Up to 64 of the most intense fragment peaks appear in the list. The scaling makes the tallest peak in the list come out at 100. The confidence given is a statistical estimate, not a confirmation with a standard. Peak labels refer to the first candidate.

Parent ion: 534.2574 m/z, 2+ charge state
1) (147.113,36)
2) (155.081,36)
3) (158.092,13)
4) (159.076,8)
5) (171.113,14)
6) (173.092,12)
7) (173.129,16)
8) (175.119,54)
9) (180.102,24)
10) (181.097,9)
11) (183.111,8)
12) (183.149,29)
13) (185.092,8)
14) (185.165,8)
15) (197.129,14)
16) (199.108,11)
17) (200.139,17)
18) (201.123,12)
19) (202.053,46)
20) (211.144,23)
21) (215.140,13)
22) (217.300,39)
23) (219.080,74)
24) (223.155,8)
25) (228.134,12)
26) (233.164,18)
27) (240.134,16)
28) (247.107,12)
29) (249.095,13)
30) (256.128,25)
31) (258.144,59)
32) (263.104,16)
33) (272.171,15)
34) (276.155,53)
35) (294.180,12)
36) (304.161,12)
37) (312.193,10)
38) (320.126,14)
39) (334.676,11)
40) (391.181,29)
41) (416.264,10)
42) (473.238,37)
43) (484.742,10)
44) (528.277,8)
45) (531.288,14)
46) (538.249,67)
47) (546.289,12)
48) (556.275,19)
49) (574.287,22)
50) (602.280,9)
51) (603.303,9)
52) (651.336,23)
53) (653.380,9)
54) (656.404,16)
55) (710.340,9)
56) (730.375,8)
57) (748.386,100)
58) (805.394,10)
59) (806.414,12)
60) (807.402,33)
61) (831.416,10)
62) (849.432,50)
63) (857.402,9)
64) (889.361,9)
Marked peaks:
y1 +K	147.113
y2 +E	276.155
y3 +D	391.181
y4 +F	538.249
y5 +I	651.336
y6 +P	748.386
y7 +T	849.432
b2 +AM[+15.9949]	219.080
b3 +T	320.126
y2-H2O	258.144
y6-H2O	730.375
y7-H2O	831.416
b2-CH4SO	155.081
b3-CH4SO	256.128
b8-CH4SO	857.402
int TPI-H2O	294.180
int TPI	312.193
int PIFD	473.238
int PIFDE	602.280
Possible peptides:
1. AM[+15.9949]TPIFDEK - 0.99
Modifications: oxidation on M2
Chemical formula: C47H74N10O16S
Calculated mass: 1066.5005 Da
Error: -0.2 ppm
Share of listed intensity explained: 48%
Bond coverage: 7 of 8
Protein match: Small subunit processome component 20 homolog (UTP20, O75691)
Residues: 1617-1625
Measured neutral mass: 1066.500 Da

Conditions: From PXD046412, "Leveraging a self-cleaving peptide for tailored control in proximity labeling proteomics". The biological source of the sample is Homo sapiens. Conditions of this sample: material: cells; extract: streptavidin pull-down of biotinylated proteins. The enzyme used for digestion was trypsin. The spectra were recorded on Q Exactive HF. Note that fragments of known charge are reported as if singly charged.